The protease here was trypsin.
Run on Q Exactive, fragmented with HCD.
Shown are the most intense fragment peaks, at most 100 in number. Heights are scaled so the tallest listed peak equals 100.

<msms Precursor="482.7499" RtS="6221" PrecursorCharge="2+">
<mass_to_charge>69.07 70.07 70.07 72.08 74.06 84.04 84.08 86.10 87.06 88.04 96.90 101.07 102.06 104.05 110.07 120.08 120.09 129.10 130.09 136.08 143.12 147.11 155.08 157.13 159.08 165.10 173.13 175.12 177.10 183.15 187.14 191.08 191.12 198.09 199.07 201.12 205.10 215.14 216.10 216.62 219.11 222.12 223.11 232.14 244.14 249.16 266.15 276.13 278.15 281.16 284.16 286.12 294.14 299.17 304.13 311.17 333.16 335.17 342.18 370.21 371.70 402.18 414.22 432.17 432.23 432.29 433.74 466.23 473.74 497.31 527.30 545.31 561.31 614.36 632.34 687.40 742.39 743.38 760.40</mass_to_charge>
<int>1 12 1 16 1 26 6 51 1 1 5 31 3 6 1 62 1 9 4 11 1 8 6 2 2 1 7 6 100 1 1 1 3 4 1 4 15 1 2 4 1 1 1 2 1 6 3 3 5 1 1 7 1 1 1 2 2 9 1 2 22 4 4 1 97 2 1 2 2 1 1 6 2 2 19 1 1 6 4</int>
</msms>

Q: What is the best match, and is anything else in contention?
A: GFQSIPGMK
Est. probability: 99%
Next best: none found

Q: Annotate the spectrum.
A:
mz,ion
147.11,y1
278.15,y2
335.17,y3
432.23,y4
216.62,y4++
545.31,y5
632.34,y6
760.40,y7
205.10,b2
333.16,b3
129.10,y1-H2O
130.09,y1-NH3
414.22,y4-H2O
742.39,y7-H2O
743.38,y7-NH3
371.70,y7-H2O++
402.18,b4-H2O
177.10,a2
473.74,precursor-H2O++
155.08,internal PG
173.13,internal SI-CO
198.09,internal QS-H2O
201.12,internal SI
216.10,internal QS
276.13,internal FQ
286.12,internal PGM
70.07,imm. P
84.04,imm. Q-NH3
84.08,imm. K-NH3
86.10,imm. L/I
101.07,imm. Q
104.05,imm. M
120.08,imm. F

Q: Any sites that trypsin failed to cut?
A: It has none.

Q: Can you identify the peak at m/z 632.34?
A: The peak at m/z 632.34 is assigned to y6, which represents the last 6 residues (SIPGMK), charge 1+.

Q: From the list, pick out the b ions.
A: b2 and b3.